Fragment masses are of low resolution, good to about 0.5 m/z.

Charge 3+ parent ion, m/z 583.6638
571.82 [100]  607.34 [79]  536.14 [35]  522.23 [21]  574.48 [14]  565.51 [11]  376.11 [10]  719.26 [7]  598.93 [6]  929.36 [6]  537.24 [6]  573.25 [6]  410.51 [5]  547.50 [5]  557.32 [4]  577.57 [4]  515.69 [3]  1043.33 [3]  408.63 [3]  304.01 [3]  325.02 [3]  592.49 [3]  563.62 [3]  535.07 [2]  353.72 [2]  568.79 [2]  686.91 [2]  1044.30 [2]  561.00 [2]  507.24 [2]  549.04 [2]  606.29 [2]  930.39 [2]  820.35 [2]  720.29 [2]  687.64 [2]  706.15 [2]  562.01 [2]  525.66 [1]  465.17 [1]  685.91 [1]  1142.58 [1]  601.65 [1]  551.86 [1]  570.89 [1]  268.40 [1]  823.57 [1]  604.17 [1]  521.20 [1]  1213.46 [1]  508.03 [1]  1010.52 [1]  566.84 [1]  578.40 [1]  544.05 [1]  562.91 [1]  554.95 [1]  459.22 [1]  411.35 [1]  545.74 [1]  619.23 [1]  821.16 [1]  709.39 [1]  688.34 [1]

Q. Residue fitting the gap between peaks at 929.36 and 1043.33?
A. Peak-to-peak difference 113.97; matches asparagine (N), residue mass 114.04.

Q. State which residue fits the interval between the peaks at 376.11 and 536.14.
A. Taking the difference yields 160.03, in agreement with cysteine (C) with carbamidomethylation, residue mass 160.03.

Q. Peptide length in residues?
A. Number of residues: 11.

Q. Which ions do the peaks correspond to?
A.
- 376.11: y1
- 536.14: y2
- 304.01: y3^2
- 353.72: y4^2
- 410.51: y5^2
- 515.69: y7^2
- 573.25: y8^2
- 719.26: b4
- 408.63: b5^2
- 929.36: b6
- 1043.33: b7
- 522.23: b7^2
- 571.82: b8^2
- 607.34: b9^2 or y3
- 577.57: precursor-18^3
- 537.24: y2+i
- 720.29: b4+i
- 930.39: b6+i
- 1044.30: b7+i

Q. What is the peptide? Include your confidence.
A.
#1 [TMT6plex]-VQFDPLNVAC[Carbamidomethyl]K[TMT6plex] (confident)

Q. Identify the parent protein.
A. Phosphate system positive regulatory protein PHO81 (PHO81, P17442), residues 506 to 516.

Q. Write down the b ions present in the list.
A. b4, b5, b6, b7 and b8.

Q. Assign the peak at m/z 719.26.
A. The peak at m/z 719.26 belongs to b4, i.e. the first 4 residues (VQFD), charge 1+.

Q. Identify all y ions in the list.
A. y1, y2, y3, y4, y5, y7 and y8.